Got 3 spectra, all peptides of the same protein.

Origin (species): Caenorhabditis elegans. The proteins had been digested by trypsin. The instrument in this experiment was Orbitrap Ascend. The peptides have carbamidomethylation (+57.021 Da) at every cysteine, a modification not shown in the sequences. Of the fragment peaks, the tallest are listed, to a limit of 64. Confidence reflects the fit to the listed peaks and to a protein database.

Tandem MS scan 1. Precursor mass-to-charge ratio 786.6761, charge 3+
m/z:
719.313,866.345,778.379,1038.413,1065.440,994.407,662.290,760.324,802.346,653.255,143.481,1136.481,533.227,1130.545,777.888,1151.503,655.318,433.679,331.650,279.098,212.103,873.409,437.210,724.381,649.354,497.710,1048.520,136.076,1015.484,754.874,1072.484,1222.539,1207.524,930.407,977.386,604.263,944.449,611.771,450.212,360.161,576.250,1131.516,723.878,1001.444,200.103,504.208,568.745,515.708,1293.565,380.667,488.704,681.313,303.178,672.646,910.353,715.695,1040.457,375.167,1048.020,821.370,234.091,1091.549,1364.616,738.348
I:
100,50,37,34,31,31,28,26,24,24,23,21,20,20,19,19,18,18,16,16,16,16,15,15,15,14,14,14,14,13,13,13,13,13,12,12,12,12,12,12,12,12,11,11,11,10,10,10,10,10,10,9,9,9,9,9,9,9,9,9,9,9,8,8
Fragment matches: 303.178 -> y(2) +QR; 450.212 -> y(3) +M(ox); 662.290 -> y(5) +PD; 331.650 -> y(5)++; 719.313 -> y(6) +G; 360.161 -> y(6)++; 866.345 -> y(7) +M(ox); 433.679 -> y(7)++; 994.407 -> y(8) +Q; 497.710 -> y(8)++; 1065.440 -> y(9) +A; 533.227 -> y(9)++; 1136.481 -> y(10) +A; 568.745 -> y(10)++; 1207.524 -> y(11) +A; 604.263 -> y(11)++; 1040.457 -> y(18)++; 279.098 -> b(2) +YD; 653.255 -> b(5) +PNY; 910.353 -> b(7) +EQ; 1038.413 -> b(8) +Q; 1151.503 -> b(9) +L; 1222.539 -> b(10) +A; 1293.565 -> b(11) +A; 1364.616 -> b(12) +A; 655.318 -> y(6)-CH4SO; 802.346 -> y(7)-CH4SO; 930.407 -> y(8)-CH4SO; 977.386 -> y(8)-NH3; 488.704 -> y(8)-H2O++; 1001.444 -> y(9)-CH4SO; 1072.484 -> y(10)-CH4SO; 200.103 -> int AQ; 212.103 -> int PN; 375.167 -> int PNY; 504.208 -> int PNYE; 760.324 -> int PNYEQQ; 136.076 -> imm. Y
Likeliest peptide: YDPNYEQQLAAAQM(ox)GPDM(ox)QR
Probability: 99%

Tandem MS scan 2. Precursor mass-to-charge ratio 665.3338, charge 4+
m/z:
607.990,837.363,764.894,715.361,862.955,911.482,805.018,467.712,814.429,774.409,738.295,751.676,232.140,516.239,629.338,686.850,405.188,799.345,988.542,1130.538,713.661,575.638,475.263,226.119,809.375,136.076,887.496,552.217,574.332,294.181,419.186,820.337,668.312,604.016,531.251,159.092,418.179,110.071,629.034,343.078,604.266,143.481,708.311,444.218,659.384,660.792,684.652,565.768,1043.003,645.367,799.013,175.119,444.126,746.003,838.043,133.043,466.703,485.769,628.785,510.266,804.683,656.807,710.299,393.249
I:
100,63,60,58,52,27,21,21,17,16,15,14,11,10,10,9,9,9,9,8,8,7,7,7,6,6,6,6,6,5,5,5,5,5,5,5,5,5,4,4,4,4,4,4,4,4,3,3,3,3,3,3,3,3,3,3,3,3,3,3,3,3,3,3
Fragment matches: 175.119 -> y(1) +R; 475.263 -> y(4) +TAQ; 574.332 -> y(5) +V; 645.367 -> y(6) +A; 629.338 -> y(11)++; 686.850 -> y(12)++ +D; 715.361 -> y(13)++ +G; 764.894 -> y(14)++ +V; 510.266 -> y(14)+++; 814.429 -> y(15)++ +V; 862.955 -> y(16)++ +P; 575.638 -> y(16)+++; 911.482 -> y(17)++ +P; 607.990 -> y(17)+++; 552.217 -> b(5); 738.295 -> b(6) +W; 837.363 -> b(7) +V; 419.186 -> b(7)++; 467.712 -> b(8)++ +P; 516.239 -> b(9)++ +P; 1130.538 -> b(10) +V; 565.768 -> b(10)++; 1043.003 -> b(19)++; 820.337 -> b(7)-NH3; 710.299 -> a(6); 294.181 -> int VPP; 393.249 -> int VPPV; 110.071 -> imm. H; 159.092 -> imm. W
Likeliest peptide: NDNAHWVPPVVGDQERQAAVTAQR
Probability: 99%

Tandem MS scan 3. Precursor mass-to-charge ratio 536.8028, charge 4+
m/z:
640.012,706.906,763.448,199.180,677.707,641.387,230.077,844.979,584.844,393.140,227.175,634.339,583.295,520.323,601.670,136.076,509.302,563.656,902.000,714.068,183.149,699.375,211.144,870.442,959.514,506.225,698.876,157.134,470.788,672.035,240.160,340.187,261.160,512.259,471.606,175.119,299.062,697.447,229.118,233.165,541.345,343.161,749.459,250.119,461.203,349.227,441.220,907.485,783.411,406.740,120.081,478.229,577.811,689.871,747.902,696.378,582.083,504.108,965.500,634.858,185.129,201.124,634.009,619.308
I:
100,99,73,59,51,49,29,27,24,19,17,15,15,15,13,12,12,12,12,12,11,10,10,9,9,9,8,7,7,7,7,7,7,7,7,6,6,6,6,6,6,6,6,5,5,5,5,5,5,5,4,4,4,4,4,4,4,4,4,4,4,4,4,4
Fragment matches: 175.119 -> y(1) +R; 541.345 -> y(5); 697.447 -> y(6) +R; 349.227 -> y(6)++; 406.740 -> y(7)++ +D; 470.788 -> y(8)++ +K; 520.323 -> y(9)++ +V; 584.844 -> y(10)++ +E; 641.387 -> y(11)++ +L; 706.906 -> y(12)++ +M; 471.606 -> y(12)+++; 763.448 -> y(13)++ +L; 509.302 -> y(13)+++; 844.979 -> y(14)++ +Y; 563.656 -> y(14)+++; 902.000 -> y(15)++ +N; 601.670 -> y(15)+++; 959.514 -> y(16)++ +D; 640.012 -> y(16)+++; 677.707 -> y(17)+++ +L; 227.175 -> b(2) +IL; 619.308 -> b(5) +DNY; 199.180 -> a(2); 201.124 -> int LD-CO; 229.118 -> int LD; 230.077 -> int DN; 343.161 -> int LDN; 393.140 -> int DNY; 506.225 -> int LDNY; 136.076 -> imm. Y
Likeliest peptide: ILDNYLMLEVKDRPVIGR
Probability: 99%

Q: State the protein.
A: Condensin complex subunit dpy-26 (dpy-26, G5EGE9).

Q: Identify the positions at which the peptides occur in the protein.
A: ILDNYLMLEVKDRPVIGR (341-358), NDNAHWVPPVVGDQERQAAVTAQR (750-773), YDPNYEQQLAAAQMGPDMQR (938-957).

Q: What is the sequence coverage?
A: In residues: 62 of 1263, or 5%.